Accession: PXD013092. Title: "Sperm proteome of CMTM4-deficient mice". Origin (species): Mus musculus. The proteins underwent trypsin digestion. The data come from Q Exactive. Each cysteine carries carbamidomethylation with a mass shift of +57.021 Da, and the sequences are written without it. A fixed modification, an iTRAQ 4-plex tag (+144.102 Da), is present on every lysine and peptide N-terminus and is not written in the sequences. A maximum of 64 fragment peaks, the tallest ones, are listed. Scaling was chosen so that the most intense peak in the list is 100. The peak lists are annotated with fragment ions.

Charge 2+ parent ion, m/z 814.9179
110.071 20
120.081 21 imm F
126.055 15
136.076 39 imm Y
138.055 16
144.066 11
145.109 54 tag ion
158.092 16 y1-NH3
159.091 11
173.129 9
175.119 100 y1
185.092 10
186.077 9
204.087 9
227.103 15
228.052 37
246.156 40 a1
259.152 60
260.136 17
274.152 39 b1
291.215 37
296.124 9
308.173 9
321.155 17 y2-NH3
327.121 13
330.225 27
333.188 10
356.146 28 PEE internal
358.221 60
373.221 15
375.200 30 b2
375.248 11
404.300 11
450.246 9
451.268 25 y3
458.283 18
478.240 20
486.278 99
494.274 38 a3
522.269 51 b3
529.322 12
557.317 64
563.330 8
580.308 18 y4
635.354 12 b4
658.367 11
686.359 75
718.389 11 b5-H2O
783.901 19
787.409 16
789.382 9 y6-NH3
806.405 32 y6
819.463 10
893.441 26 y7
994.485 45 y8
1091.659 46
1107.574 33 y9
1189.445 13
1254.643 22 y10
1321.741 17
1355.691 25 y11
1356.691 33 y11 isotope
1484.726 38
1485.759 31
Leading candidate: ETFLTSPEELYR
Estimated probability: 99%
Other contenders: none found
Molecular formula: C71[13C]3H113N16[15N]O24; Calculated mass: 1627.8215 Da; Error: -0.2 ppm; Share of listed intensity explained: 45%; Bond coverage: 9 of 11; Protein: Activator of 90 kDa heat shock protein ATPase homolog 1 (Ahsa1, Q8BK64); Protein positions: 213-224; Protein's organism: Mus musculus; Measured neutral mass: 1627.821 Da; Stretches of unproven order: P7-E8, L10-Y11